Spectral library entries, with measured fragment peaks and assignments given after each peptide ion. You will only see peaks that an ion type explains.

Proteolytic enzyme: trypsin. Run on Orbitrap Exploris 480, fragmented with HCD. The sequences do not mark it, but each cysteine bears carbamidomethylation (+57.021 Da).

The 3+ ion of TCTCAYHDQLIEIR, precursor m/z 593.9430
mz 110.071 intens 100 Imm-H; mz 133.042 intens 28 Imm-C(cam); mz 136.075 intens 98 Imm-Y; mz 175.118 intens 80 y1; mz 234.089 intens 26 a2; mz 262.084 intens 43 b2;
mz 288.202 intens 48 y2; mz 333.121 intens 22 int TCA; mz 417.243 intens 20 y3; mz 512.278 intens 38 y8++; mz 530.328 intens 17 y4; mz 709.345 intens 21 y11++;
mz 759.871 intens 25 y12++; mz 771.473 intens 29 y6; mz 886.497 intens 59 y7; mz 1023.553 intens 41 y8; mz 1186.617 intens 16 y9; mz 1257.656 intens 15 y10
Confidence: secure, 99%

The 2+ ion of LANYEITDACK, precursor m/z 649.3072
mz 129.102 intens 100 y1-H2O; mz 130.086 intens 26 y1-NH3; mz 133.043 intens 11 Imm-C(cam); mz 136.075 intens 98 Imm-Y; mz 147.112 intens 55 y1; mz 157.133 intens 51 a2;
mz 185.128 intens 44 b2; mz 299.171 intens 31 b3; mz 307.142 intens 25 y2; mz 378.180 intens 21 y3; mz 407.157 intens 11 int NYE; mz 493.204 intens 18 y4;
mz 594.251 intens 42 y5; mz 707.334 intens 40 y6; mz 818.371 intens 16 y7-H2O; mz 836.379 intens 35 y7; mz 999.444 intens 25 y8; mz 1113.473 intens 21 y9;
mz 1184.538 intens 13 y10
Confidence: secure, 99%

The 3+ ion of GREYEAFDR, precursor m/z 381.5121
mz 112.086 intens 9 Imm-R-NH3; mz 120.080 intens 100 Imm-F; mz 136.075 intens 84 Imm-Y; mz 158.092 intens 14 y1-NH3; mz 175.119 intens 100 y1; mz 197.103 intens 13 b2-NH3;
mz 214.129 intens 13 b2; mz 219.111 intens 7 y3++; mz 273.119 intens 12 y2-NH3; mz 290.145 intens 30 y2; mz 315.175 intens 18 a3; mz 343.171 intens 34 b3;
mz 437.213 intens 52 y3; mz 478.238 intens 22 a4; mz 506.234 intens 27 b4; mz 508.250 intens 39 y4; mz 607.282 intens 16 a5; mz 619.277 intens 11 y5-H2O;
mz 635.275 intens 26 b5
Confidence: secure, 99%